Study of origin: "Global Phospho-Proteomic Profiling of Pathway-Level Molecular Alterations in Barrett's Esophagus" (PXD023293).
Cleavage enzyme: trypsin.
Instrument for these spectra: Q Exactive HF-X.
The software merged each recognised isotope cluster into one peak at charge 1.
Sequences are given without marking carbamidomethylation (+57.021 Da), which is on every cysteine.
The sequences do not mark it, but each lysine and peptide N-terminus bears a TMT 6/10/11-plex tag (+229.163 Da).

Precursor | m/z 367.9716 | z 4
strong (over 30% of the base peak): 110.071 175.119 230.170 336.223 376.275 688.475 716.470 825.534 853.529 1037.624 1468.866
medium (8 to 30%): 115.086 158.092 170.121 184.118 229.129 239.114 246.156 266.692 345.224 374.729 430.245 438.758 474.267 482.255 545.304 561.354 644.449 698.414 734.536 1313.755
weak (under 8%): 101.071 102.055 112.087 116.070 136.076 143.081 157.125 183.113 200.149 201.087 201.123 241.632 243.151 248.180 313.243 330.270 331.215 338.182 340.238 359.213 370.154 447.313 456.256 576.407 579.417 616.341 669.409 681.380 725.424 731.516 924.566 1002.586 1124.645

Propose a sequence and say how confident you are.
EKHAAEVAR
Confidence in the match: 0.99

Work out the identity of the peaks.
175.119 y(1), 246.156 y(2), 345.224 y(3), 474.267 y(4), 545.304 y(5), 616.341 y(6), 359.213 b(1), 716.470 b(2), 853.529 b(3), 924.566 b(4), 1124.645 b(6), 158.092 y(1)-NH3, 229.129 y(2)-NH3, 456.256 y(4)-H2O, 331.215 a(1), 688.475 a(2), 825.534 a(3), 1468.866 parent, 115.086 internal AA-CO, 143.081 internal AA, 201.087 internal AE, 102.055 imm(E), 110.071 imm(H), 112.087 imm(R-NH3), 230.170 intact tag

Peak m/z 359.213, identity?
m/z 359.213 is b(1): the first residue (E), charge 1+.

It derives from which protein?
Nestin (NES, P48681), residues 73 to 81.

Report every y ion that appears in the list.
y1, y2, y3, y4, y5 and y6.

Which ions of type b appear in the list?
b1, b2, b3, b4 and b6.